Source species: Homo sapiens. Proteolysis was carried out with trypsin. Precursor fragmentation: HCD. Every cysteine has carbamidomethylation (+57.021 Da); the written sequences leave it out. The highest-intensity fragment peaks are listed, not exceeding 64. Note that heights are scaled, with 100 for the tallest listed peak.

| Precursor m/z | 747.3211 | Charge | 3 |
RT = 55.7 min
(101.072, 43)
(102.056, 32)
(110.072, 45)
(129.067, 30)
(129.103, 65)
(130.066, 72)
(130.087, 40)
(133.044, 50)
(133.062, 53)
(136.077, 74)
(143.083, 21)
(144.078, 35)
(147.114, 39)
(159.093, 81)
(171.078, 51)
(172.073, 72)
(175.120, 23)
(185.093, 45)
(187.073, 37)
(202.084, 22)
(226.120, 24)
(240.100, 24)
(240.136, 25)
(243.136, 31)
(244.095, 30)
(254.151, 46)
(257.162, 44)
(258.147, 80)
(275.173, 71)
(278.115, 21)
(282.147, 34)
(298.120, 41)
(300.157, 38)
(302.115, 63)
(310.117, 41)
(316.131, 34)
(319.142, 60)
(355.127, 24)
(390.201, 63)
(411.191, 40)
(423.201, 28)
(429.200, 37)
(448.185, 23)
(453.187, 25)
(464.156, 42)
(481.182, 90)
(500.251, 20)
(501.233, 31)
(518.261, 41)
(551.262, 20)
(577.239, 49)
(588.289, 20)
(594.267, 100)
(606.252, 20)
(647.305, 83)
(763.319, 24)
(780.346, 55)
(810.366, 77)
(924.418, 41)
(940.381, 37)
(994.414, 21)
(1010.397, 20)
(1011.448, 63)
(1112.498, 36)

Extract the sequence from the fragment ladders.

Precursor at m/z 747.3211 and 3+, hence neutral mass 2238.941 Da.

y series (read from the C-terminus; start 19.018, water plus a proton):
y1 147.114: +128.096 = K
y2 275.173: +128.059 = Q
y3 390.201: +115.028 = D
y4 518.261: +128.060 = Q
y5 647.305: +129.044 = E
y6 810.366: +163.061 = Y
y7 924.418: +114.052 = N
y8 1011.448: +87.030 = S
y9 1112.498: +101.050 = T
What remains between the final y ion and the whole peptide (MH+)? 1127.45 = a stretch of undetermined residues

The b ladder begins at 1.007 (a proton) and is read from the N-terminus:
b? 172.073: +171.066 = tentatively G + N, order unknown
b? 481.182: +309.109 = a stretch of undetermined residues
b? 594.267: +113.085 = L/I
b? 780.346: +186.079 = W
b? 940.381: +160.035 = C(+57.02)

Joining the ladders at b 940.381 and y 1112.498: 188.08 = tentatively G + M, or S + T, order unknown

What the steps support is [171.066 Da][309.109 Da]LWC[188.08 Da]TSNYEQDQK; they leave the rest open. L = Leu or Ile.

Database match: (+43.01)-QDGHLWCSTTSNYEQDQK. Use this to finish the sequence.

(+43.01)-Q weighs 171.064, for the gap of 171.066.
DGH weighs 309.107, for the gap of 309.109.
ST weighs 188.080, for the gap of 188.08.
Total: 2238.924 Da calculated, 2238.941 Da from the precursor.

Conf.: 0.99
Assignments:
| m/z | ion |
|---|---|
| 101.072 | immonium Q |
| 102.056 | immonium E |
| 110.072 | immonium H |
| 129.103 | y1-H2O |
| 130.087 | y1-NH3 |
| 133.044 | immonium C(cam) |
| 136.077 | immonium Y |
| 144.078 | a1 |
| 147.114 | y1 |
| 159.093 | immonium W |
| 172.073 | b1 |
| 202.084 | internal-SN |
| 244.095 | internal-QD |
| 257.162 | y2-H2O |
| 258.147 | y2-NH3 |
| 275.173 | y2 |
| 278.115 | internal-NY |
| 310.117 | internal-DGH |
| 316.131 | a3 |
| 390.201 | y3 |
| 423.201 | internal-DGHL |
| 453.187 | a4 |
| 464.156 | b4-NH3 |
| 481.182 | b4 |
| 500.251 | y4-H2O |
| 501.233 | y4-NH3 |
| 518.261 | y4 |
| 577.239 | b5-NH3 |
| 594.267 | b5 |
| 606.252 | b10-H2O 2+ |
| 647.305 | y5 |
| 763.319 | b6-NH3 |
| 780.346 | b6 |
| 810.366 | y6 |
| 924.418 | y7 |
| 940.381 | b7 |
| 994.414 | y8-NH3 |
| 1011.448 | y8 |
| 1112.498 | y9 |